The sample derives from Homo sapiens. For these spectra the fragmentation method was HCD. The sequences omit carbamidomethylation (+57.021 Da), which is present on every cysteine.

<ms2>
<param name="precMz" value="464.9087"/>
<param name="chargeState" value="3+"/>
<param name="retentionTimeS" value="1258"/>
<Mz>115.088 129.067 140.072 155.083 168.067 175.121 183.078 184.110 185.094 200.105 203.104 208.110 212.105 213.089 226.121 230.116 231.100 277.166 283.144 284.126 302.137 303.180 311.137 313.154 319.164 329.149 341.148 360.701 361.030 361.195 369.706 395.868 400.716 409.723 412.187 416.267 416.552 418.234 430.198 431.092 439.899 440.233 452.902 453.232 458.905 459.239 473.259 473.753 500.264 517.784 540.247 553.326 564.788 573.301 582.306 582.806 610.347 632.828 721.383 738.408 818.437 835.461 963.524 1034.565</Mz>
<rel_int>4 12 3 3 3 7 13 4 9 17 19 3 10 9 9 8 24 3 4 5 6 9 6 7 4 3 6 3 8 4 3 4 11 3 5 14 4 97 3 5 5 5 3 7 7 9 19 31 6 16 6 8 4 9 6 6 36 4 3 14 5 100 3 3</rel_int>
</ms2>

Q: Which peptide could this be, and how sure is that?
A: GATEAQPQGHLQR
Probability correct: 99%
Other contenders: none found

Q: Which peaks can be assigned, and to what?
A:
y7: 835.461
y7++: 418.234
y5: 610.347
y8-NH3++: 473.753
internal TE: 231.100
internal TE-CO: 203.104
internal AQ: 200.105
y9++: 517.784
y3: 416.267
y6: 738.408
b2: 129.067
b3-H2O: 212.105
internal TE-H2O: 213.089
p-H2O+++ isotope: 459.239
y2: 303.180
y10-H2O++: 573.301
internal QP: 226.121
b3: 230.116
y4: 553.326
y1: 175.121
p-H2O+++: 458.905
internal ATE: 302.137
b4-H2O: 341.148
b6-H2O: 540.247
y10++ isotope: 582.806
internal EAQ-H2O: 311.137
y10++: 582.306
internal ATE-H2O: 284.126
y7-NH3: 818.437
b5-H2O: 412.187
internal PQG: 283.144
y6-NH3++: 361.195
y11++: 632.828
y4++: 277.166
internal EAQ: 329.149
y9: 1034.565
y6++: 369.706
y7-NH3++: 409.723
y8: 963.524
y6-NH3: 721.383
b5: 430.198

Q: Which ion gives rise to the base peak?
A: Peak at m/z 835.461, assigned y7: the last 7 residues (PQGHLQR), charge 1+.

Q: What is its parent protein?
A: Class A basic helix-loop-helix protein 15 (BHLHA15, Q7RTS1), residues 165 to 177.

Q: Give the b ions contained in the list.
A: b2, b3 and b5.

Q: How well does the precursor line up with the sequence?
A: +9.8 ppm, based on a calculated m/z of 464.9041.